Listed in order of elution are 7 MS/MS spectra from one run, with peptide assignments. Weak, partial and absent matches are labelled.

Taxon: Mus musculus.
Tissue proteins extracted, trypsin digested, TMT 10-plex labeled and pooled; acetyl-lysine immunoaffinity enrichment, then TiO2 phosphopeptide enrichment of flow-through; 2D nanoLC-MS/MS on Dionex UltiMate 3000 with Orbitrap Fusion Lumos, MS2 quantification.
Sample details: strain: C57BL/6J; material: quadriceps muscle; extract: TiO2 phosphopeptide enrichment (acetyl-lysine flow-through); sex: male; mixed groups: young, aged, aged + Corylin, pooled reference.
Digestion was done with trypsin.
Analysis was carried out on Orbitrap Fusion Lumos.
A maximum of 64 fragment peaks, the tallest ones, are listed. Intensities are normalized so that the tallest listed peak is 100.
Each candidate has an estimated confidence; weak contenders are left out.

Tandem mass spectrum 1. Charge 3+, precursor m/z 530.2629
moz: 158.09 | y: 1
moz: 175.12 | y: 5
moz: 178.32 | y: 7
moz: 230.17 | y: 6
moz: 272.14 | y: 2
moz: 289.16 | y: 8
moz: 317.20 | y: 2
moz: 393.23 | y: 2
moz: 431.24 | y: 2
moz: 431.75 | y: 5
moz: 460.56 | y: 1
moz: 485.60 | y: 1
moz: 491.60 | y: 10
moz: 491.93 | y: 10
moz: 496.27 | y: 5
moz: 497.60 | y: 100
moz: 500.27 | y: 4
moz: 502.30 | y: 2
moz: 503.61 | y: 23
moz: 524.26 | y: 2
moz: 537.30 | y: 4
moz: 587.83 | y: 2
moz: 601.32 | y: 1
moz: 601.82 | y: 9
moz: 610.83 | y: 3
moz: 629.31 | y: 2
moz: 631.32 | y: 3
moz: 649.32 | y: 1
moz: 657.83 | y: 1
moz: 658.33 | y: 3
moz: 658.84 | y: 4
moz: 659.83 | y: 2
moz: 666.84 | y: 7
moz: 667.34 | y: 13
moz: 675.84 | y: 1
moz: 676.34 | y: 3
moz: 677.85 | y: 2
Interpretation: (tmt)-SNS(ph)ESK(tmt)ENR (almost certain, 98%)
Protein match: La ribonucleoprotein 1B (Larp1b, F6U5V1)
Residues: 246-254
Species: Mus musculus
Order not shown by the fragments: S5-E7
Assigned peaks:
- 175.12: y1
- 289.16: y2
- 431.75: y5++
- 496.27: y6++
- 317.20: b1
- 431.24: b2
- 158.09: y1-NH3
- 272.14: y2-NH3
- 500.27: b3-H3PO4
- 629.31: b4-H3PO4
- 537.30: b6-H3PO4++
- 601.82: b7-H3PO4++
- 658.84: b8-H3PO4++
- 497.60: parent-H3PO4+++
- 524.26: parent-H2O+++
- 230.17: intact tag

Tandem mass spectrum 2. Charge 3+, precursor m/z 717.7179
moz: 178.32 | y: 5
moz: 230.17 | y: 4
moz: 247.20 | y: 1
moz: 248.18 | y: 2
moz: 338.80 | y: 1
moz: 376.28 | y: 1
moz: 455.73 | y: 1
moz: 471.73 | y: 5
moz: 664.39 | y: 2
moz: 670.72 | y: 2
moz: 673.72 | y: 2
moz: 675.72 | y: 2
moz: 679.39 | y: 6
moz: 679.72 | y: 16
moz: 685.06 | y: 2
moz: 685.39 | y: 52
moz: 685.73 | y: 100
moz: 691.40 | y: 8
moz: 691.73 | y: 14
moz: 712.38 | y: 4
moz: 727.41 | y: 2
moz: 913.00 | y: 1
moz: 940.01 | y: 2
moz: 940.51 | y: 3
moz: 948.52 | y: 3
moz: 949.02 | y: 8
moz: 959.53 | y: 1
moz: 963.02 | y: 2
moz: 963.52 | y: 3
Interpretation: (tmt)-NRTGS(ph)TSSSSSGK(tmt)K(tmt) (less likely, 10%); or (tmt)-NRTGSTS(ph)SSSSGK(tmt)K(tmt) (less likely, 10%); or (tmt)-NRTGSTSSSSS(ph)GK(tmt)K(tmt) (less likely, 5%); or (tmt)-NRTGSTSSSS(ph)SGK(tmt)K(tmt) (less likely, 5%)
Same sequence; the site is what is uncertain.
Assigned peaks for the leading candidate:
- 376.28: y1
- 727.41: b5-H3PO4
- 685.06: parent-H3PO4+++
- 230.17: intact tag

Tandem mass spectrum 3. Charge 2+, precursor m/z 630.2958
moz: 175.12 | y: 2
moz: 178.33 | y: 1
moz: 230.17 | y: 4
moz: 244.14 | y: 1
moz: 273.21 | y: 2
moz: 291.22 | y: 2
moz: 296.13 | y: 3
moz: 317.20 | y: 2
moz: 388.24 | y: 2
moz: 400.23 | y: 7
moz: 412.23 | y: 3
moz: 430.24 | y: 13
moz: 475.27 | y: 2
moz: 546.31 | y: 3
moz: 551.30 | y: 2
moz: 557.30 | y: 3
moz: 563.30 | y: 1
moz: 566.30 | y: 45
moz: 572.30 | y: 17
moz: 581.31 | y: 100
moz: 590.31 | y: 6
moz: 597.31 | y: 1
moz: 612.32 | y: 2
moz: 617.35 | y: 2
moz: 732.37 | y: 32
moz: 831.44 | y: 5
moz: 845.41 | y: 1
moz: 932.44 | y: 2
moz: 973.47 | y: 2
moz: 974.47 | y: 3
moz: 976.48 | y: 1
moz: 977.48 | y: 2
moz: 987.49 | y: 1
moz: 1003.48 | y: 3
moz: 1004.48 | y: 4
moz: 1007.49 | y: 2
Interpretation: (tmt)-SASAADVSS(ph)R (highly likely, 85%); or (tmt)-SASAADVS(ph)SR (less likely, 10%)
Same sequence; the site is what is uncertain.
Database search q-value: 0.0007
Protein match: Unconventional myosin-XVIIIa (Myo18a, A0A4Y5WWJ7)
Residues: 2276-2285
Species: Mus musculus
Order not shown by the fragments: S8-S9
Assigned peaks for the leading candidate:
- 175.12: y1
- 317.20: b1
- 388.24: b2
- 475.27: b3
- 546.31: b4
- 617.35: b5
- 732.37: b6
- 831.44: b7
- 244.14: y2-H3PO4
- 430.24: y4-H3PO4
- 845.41: y9-H3PO4
- 987.49: b9-H3PO4
- 581.31: parent-H3PO4++
- 230.17: intact tag

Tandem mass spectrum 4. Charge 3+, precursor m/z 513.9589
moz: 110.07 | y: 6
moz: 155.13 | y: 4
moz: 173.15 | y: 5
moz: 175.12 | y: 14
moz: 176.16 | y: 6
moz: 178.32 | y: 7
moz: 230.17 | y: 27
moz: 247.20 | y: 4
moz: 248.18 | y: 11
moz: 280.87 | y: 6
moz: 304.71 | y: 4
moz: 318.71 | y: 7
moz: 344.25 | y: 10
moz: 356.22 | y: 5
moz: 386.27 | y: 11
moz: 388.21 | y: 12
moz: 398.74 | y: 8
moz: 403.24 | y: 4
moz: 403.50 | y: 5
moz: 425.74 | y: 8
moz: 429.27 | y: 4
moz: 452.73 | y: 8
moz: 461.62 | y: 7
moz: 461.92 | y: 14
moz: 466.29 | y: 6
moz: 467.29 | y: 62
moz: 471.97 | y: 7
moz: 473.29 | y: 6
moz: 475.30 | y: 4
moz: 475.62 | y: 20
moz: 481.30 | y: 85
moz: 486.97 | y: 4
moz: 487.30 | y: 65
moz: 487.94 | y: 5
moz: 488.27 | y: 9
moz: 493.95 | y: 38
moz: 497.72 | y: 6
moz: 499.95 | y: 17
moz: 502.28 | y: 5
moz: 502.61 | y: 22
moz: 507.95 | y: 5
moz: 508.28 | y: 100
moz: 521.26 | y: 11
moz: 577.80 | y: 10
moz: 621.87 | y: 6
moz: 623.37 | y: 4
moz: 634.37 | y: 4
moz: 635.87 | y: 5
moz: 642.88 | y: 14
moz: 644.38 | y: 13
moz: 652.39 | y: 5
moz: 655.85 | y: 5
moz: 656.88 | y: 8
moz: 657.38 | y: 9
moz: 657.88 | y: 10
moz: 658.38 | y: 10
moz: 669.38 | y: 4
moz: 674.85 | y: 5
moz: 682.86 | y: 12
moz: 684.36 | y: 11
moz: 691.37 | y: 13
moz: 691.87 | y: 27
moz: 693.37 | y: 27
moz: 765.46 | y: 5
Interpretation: (tmt)-RIHEY(ph)K(tmt)R (almost certain, 99%)
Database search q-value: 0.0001
Order not shown by the fragments: Y5-K6
Assigned peaks:
- 175.12: y1
- 388.21: y3++
- 452.73: y4++
- 521.26: y5++
- 577.80: y6++
- 386.27: b1
- 318.71: b3++
- 765.46: b4
- 481.30: parent-H3PO4+++
- 507.95: parent-H2O+++
- 508.28: parent-NH3+++
- 110.07: immonium H
- 230.17: intact tag

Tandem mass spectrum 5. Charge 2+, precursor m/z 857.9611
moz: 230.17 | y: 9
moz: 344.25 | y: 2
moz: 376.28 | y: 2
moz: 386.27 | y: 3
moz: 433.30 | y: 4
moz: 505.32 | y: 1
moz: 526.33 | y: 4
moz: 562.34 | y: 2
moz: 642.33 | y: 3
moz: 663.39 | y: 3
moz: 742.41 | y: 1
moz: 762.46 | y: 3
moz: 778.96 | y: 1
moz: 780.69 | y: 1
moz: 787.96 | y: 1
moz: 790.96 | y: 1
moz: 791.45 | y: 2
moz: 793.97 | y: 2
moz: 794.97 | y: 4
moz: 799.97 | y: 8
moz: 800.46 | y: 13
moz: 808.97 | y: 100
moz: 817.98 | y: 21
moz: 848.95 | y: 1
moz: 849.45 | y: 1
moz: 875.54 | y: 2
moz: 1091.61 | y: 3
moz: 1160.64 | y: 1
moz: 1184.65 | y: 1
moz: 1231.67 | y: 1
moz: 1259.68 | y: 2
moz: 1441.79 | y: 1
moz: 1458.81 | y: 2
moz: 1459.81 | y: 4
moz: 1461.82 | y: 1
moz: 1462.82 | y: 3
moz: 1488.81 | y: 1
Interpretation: (tmt)-RAS(ph)SEIVTEGK(tmt) (highly likely, 95%)
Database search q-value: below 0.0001
Protein match: Sentrin-specific protease 7 (Senp7, Q8BUH8)
Residues: 10-20
Species: Mus musculus
Order not shown by the fragments: A2-S3, S4-E5
Assigned peaks:
- 376.28: y1
- 433.30: y2
- 562.34: y3
- 663.39: y4
- 762.46: y5
- 875.54: y6
- 1091.61: y8
- 386.27: b1
- 1160.64: y9-H3PO4
- 1231.67: y10-H3PO4
- 526.33: b3-H3PO4
- 742.41: b5-H3PO4
- 1184.65: b9-H3PO4
- 808.97: parent-H3PO4++
- 848.95: parent-H2O++
- 849.45: parent-NH3++
- 230.17: intact tag

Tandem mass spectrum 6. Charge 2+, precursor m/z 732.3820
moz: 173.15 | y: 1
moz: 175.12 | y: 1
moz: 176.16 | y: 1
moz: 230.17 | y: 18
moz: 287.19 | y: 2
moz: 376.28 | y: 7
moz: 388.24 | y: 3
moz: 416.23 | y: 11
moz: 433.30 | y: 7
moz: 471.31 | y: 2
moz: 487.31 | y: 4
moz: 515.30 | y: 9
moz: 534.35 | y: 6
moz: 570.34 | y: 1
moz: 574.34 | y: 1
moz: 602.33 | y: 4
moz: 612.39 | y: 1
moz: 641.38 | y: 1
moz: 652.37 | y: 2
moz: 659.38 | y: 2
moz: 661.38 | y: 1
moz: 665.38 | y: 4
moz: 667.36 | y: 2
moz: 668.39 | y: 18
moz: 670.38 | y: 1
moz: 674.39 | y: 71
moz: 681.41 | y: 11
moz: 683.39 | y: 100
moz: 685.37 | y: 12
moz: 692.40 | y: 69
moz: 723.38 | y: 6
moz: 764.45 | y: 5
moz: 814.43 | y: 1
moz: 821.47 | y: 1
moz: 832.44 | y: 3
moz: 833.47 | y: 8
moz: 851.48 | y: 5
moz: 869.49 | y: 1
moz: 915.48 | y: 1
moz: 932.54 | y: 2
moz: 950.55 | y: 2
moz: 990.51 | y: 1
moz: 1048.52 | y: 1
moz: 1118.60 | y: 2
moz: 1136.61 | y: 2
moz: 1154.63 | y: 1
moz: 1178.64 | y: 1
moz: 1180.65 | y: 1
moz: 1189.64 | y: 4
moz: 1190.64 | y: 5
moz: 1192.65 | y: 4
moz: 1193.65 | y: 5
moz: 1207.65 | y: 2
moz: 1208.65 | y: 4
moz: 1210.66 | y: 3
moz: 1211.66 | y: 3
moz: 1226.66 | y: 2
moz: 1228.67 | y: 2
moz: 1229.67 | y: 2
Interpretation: (tmt)-GEVST(ph)FTGK(tmt) (almost certain, 98%)
Protein match: Malectin (Mlec, Q6ZQI3)
Residues: 181-189
Species: Mus musculus
Order not shown by the fragments: none
Assigned peaks:
- 376.28: y1
- 433.30: y2
- 534.35: y3
- 681.41: y4
- 1048.52: y7
- 287.19: b1
- 416.23: b2
- 515.30: b3
- 602.33: b4
- 764.45: y5-H3PO4
- 851.48: y6-H3PO4
- 950.55: y7-H3PO4
- 685.37: b5-H3PO4
- 832.44: b6-H3PO4
- 990.51: b8-H3PO4
- 388.24: a2
- 487.31: a3
- 574.34: a4
- 683.39: parent-H3PO4++
- 723.38: parent-H2O++
- 230.17: intact tag

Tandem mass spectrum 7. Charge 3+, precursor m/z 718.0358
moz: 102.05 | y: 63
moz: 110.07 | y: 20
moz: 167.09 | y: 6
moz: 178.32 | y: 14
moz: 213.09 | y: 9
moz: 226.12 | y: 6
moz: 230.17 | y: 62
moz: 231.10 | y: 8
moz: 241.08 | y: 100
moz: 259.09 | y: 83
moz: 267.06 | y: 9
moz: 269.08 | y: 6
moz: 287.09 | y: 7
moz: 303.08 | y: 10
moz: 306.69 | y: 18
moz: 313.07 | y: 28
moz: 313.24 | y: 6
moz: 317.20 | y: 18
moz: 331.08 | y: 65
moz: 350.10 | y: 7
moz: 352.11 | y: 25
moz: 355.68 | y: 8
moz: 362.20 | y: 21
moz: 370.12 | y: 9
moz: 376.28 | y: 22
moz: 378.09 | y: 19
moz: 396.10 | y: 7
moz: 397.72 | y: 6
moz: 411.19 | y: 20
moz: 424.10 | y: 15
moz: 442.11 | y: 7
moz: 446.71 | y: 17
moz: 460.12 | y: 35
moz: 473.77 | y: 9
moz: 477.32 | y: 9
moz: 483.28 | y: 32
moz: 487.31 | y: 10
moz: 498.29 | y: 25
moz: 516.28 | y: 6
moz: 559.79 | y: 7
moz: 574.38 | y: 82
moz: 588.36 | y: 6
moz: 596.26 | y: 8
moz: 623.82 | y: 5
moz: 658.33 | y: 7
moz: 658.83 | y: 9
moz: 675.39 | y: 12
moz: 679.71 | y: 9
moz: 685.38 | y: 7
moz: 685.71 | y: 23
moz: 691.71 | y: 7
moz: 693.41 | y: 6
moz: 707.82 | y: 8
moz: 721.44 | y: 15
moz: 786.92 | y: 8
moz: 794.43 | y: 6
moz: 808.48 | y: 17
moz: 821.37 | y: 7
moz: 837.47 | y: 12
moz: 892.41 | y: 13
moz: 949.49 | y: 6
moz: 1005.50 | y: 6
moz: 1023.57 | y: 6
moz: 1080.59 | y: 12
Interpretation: (tmt)-SPS(ph)PLSGHGSQSFPTK(tmt) (highly likely, 95%)
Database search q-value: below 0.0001
Protein match: Microtubule-associated serine/threonine-protein kinase 2 (Mast2, Q60592)
Residues: 1300-1315
Species: Mus musculus
Order not shown by the fragments: P2-H8, S10-Q11
Assigned peaks:
- 376.28: y1
- 477.32: y2
- 574.38: y3
- 721.44: y4
- 808.48: y5
- 1023.57: y7
- 1080.59: y8
- 317.20: b1
- 483.28: b3-H3PO4
- 693.41: b5-H3PO4
- 837.47: b7-H3PO4
- 516.28: b9-H3PO4++
- 559.79: b10-H3PO4++
- 623.82: b11-H3PO4++
- 685.38: parent-H3PO4+++
- 110.07: immonium H
- 230.17: intact tag